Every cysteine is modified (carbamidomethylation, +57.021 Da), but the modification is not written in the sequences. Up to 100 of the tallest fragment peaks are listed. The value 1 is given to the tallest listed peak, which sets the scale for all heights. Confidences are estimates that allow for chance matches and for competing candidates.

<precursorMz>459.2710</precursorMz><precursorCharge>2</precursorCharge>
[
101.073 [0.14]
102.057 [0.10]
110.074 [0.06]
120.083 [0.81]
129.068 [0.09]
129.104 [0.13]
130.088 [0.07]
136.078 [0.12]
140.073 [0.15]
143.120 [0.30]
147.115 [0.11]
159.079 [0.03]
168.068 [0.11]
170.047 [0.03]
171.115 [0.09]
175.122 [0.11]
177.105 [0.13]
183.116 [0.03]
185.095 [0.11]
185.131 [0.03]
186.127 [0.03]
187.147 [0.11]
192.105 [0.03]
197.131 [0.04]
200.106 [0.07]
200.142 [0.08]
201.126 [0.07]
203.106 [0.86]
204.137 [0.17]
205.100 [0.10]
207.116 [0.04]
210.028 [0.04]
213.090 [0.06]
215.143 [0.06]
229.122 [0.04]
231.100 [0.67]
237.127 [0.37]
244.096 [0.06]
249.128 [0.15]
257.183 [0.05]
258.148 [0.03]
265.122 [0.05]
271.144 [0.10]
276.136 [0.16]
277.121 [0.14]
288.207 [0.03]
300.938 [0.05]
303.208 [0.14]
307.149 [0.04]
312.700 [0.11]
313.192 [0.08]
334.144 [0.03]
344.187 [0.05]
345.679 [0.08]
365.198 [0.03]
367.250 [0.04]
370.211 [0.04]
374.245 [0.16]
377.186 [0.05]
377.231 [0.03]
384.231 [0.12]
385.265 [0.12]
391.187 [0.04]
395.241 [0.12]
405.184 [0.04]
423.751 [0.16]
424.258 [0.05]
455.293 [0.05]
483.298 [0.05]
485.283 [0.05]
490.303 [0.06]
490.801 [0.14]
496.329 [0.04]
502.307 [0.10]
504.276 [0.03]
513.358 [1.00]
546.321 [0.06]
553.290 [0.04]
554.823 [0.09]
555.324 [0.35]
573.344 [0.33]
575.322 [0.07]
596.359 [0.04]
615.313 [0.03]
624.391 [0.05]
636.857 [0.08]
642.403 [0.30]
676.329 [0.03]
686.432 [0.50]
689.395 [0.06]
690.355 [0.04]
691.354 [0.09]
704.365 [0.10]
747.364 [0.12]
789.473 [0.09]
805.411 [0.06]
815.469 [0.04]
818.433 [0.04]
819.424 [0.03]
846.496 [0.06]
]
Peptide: AGFEPLRK - 99%
Error: +15.7 ppm | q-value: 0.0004 | Protein: Putative RNA degradation protein putative phosphorylase or nucleotidyl transferase (BTBSAS_220002, A0A1D2KG50) | Residues: 89-96 | Precursor neutral mass: 916.527 Da | Residues whose order the peaks leave open: P5-R7
Fragment annotation: {"513.358": "y4", "120.083": "immonium F", "642.403": "y5", "276.136": "b3", "423.751": "y7^2", "101.073": "a2", "129.104": "y1-18", "395.241": "y6^2", "312.700": "y5-18^2", "147.115": "y1", "102.057": "immonium E", "789.473": "y6", "129.068": "b2", "313.192": "y5-17^2", "130.088": "y1-17", "846.496": "y7", "624.391": "y5-18", "377.186": "a4", "257.183": "y4^2", "405.184": "b4", "367.250": "internal PLR", "496.329": "y4-17", "334.144": "internal GFE"}

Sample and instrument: Proteolysis was carried out with trypsin. MS/MS on Q Exactive HF-X, fragmentation by HCD.